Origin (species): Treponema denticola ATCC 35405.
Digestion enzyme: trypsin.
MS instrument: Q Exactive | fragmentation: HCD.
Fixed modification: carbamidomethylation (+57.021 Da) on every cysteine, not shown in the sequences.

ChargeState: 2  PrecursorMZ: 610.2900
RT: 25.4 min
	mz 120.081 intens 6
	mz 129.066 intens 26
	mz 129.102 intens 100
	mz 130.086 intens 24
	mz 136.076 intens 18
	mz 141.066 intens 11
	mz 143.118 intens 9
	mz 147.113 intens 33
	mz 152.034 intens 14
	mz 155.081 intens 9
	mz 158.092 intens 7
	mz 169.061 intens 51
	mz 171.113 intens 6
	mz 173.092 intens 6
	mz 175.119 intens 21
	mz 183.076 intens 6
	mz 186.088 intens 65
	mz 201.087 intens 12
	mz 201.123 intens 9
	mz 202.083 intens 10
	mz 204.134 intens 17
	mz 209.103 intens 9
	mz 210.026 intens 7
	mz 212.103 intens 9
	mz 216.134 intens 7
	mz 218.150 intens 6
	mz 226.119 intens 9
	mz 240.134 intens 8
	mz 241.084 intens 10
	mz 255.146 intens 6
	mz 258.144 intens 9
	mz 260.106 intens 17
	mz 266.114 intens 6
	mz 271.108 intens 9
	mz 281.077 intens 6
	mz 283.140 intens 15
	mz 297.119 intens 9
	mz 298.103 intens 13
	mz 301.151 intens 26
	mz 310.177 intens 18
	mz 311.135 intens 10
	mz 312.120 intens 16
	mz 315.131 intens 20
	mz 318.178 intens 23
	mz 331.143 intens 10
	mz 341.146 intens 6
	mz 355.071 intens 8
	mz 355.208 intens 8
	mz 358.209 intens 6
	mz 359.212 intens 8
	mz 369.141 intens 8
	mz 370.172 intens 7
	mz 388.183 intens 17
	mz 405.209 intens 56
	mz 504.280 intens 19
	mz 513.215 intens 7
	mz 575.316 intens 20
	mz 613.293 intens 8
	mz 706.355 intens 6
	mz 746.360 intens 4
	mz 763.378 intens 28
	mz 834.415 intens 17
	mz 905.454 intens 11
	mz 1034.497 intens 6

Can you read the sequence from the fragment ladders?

The neutral mass calculated from the precursor m/z 610.2900 and charge 2+ is 1218.565 Da.

For the y series, read from the C-terminus and start from water plus a proton (19.018):
y1 147.113: +128.095 = K
y2 204.134: +57.021 = G
y3 318.178: +114.044 = N
y4 405.209: +87.031 = S
y5 504.280: +99.071 = V
y6 575.316: +71.036 = A
y7 706.355: +131.039 = M
y8 763.378: +57.023 = G
y9 834.415: +71.037 = A
y10 905.454: +71.039 = A
y11 1034.497: +129.043 = E
From the end of the y ladder to the whole peptide (MH+): 185.08 = a gap that may be A + N, or G + Q (this step gives no order)

b-ion series, N-terminus onward, starting at 1.007 (a proton):
b2 186.088: +185.081 = a gap that may be A + N, or G + Q (this step gives no order)
b3 315.131: +129.043 = E

These singly charged ions give only part of the sequence: (185.081 Da)EAAGMAVSNGK.

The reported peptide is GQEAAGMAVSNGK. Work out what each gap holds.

GQ accounts for the 185.081 gap (calc. 185.080).
Peptide mass: 1218.566 Da (calculated).

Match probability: 99%
Fragment annotation:
147.113: y1
204.134: y2
318.178: y3
405.209: y4
504.280: y5
575.316: y6
706.355: y7
763.378: y8
834.415: y9
905.454: y10
1034.497: y11
186.088: b2
315.131: b3
129.102: y1-H2O
130.086: y1-NH3
301.151: y3-NH3
388.183: y4-NH3
169.061: b2-NH3
297.119: b3-H2O
298.103: b3-NH3
369.141: b4-NH3
158.092: a2
129.066: int(AG)
143.118: int(AV-CO)
171.113: int(AV)
173.092: int(EA-CO)
183.076: int(EA-H2O)
201.087: int(EA)
202.083: int(SN)
240.134: int(AVS-H2O)
258.144: int(AVS)
260.106: int(AGM)
331.143: int(AAGM)